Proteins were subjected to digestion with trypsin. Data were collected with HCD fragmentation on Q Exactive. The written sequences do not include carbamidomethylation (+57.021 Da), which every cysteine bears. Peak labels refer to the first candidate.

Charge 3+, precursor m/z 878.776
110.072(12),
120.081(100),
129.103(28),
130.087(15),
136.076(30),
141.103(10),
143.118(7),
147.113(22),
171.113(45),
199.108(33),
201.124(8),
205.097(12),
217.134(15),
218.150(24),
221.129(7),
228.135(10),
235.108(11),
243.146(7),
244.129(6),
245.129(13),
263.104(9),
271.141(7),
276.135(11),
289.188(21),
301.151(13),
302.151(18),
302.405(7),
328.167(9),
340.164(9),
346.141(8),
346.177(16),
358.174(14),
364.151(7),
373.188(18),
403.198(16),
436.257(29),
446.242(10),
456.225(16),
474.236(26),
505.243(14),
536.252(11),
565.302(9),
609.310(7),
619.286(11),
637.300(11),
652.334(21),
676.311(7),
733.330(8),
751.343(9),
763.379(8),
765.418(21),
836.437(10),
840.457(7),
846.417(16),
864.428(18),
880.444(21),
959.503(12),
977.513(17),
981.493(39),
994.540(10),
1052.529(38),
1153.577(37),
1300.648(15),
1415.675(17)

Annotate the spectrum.
120.081 [immonium F]; 129.103 [y1-18]; 130.087 [y1-17]; 136.076 [immonium Y]; 147.113 [y1]; 171.113 [a2]; 199.108 [b2]; 201.124 [y2-17]; 205.097 [internal FG]; 217.134 [internal PF-28]; 218.150 [y2]; 228.135 [internal GGL]; 235.108 [internal AY]; 245.129 [internal PF]; 263.104 [internal DF]; 276.135 [internal FGA]; 289.188 [y3]; 302.151 [internal PFG]; 328.167 [b3-18]; 346.141 [internal DFT-18]; 346.177 [b3]; 358.174 [internal K(+114.04)D]; 364.151 [internal DFT]; 373.188 [internal PFGA]; 403.198 [b4]; 436.257 [y4]; 446.242 [a5]; 456.225 [b5-18]; 474.236 [b5]; 505.243 [internal K(+114.04)DF]; 536.252 [internal PFGAY]; 565.302 [y5]; 619.286 [b6-18]; 637.300 [b6]; 652.334 [y6]; 676.311 [b7-18]; 733.330 [b8-18]; 751.343 [b8]; 765.418 [y7]; 836.437 [a9]; 846.417 [b9-18]; 864.428 [b9]; 880.444 [y8]; 959.503 [b10-18]; 977.513 [b10]; 981.493 [y9]; 1052.529 [y10]; 1153.577 [y11]; 1300.648 [y12]; 1415.675 [y13]

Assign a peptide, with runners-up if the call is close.
1. TPFGAYGGLLK(+114.04)DFTATDLSEFAAK: 99%